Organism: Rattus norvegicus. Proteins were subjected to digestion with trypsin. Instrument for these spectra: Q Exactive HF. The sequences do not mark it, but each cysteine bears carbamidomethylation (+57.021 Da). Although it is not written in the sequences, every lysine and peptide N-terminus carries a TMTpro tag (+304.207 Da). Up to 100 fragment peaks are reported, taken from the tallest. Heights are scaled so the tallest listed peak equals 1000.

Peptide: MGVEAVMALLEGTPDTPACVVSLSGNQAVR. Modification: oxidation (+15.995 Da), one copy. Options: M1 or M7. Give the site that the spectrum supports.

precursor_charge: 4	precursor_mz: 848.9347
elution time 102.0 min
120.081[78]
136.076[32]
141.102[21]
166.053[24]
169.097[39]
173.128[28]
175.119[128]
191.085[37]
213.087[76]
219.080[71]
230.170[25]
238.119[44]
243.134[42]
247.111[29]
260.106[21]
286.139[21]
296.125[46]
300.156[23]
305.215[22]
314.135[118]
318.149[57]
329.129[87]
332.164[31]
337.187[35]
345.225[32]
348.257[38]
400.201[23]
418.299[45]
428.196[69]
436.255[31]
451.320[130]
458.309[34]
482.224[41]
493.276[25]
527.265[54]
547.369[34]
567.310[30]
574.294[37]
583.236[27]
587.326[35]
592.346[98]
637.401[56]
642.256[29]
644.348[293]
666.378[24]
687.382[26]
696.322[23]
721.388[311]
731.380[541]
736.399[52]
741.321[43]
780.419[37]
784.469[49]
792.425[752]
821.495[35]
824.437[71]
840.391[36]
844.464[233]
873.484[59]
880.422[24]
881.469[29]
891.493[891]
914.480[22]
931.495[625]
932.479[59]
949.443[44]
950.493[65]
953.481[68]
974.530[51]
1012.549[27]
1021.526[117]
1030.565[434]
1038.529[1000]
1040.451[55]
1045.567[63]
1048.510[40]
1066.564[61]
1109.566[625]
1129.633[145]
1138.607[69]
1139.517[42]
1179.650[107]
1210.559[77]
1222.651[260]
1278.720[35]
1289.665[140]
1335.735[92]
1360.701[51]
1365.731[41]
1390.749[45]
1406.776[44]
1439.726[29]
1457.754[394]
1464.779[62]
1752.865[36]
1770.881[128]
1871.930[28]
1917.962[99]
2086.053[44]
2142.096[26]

With the modification on M7 there is a fit to b4 at 721.388, b5 at 792.425 and b6 at 891.493; with it on M1 there is not. The modified residue is M7: MGVEAVM(+15.99)ALLEGTPDTPACVVSLSGNQAVR.

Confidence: high, 99%
Explained peaks:
141.102 → internal PA-CO
169.097 → internal PA
175.119 → y1
191.085 → internal M(+15.99)A-CO
213.087 → internal PD
219.080 → internal M(+15.99)A
243.134 → internal LE
247.111 → internal VM(+15.99)
260.106 → internal CV
286.139 → internal GVE
296.125 → internal TPD-H2O
300.156 → internal VEA
305.215 → intact tag
314.135 → internal TPD
318.149 → internal AVM(+15.99)
329.129 → internal PAC
332.164 → internal M(+15.99)AL
345.225 → y3
428.196 → internal PACV
436.255 → b1
482.224 → internal PDTPA
493.276 → b2
527.265 → internal PACVV
587.326 → y5
592.346 → b3
642.256 → internal PDTPAC
644.348 → y6
721.388 → b4
731.380 → y7
792.425 → b5
844.464 → y8
873.484 → b6-H2O
891.493 → b6
931.495 → y9
974.530 → b7-CH4SO
1012.549 → y10-H2O
1030.565 → y10
1038.529 → b7
1045.567 → b8-CH4SO
1109.566 → b8
1129.633 → y11
1222.651 → b9
1289.665 → y12
1335.735 → b10
1360.701 → y13
1457.754 → y14
1464.779 → b11
1752.865 → y17-H2O
1770.881 → y17
1871.930 → y18
1917.962 → b16-H2O
2086.053 → b18-H2O
Probably mixed in: FDVNTSAVQVLIEHIGNLDR/3 at m/z 848.80, with b2 567.310, y5 574.294, b3 666.378, y6 687.382, b4 780.419, y7 824.437, b5 881.469, y8 953.481, y9 1066.564, b8 1138.607, y10 1179.650, y11 1278.720, b10 1365.731, y12 1406.776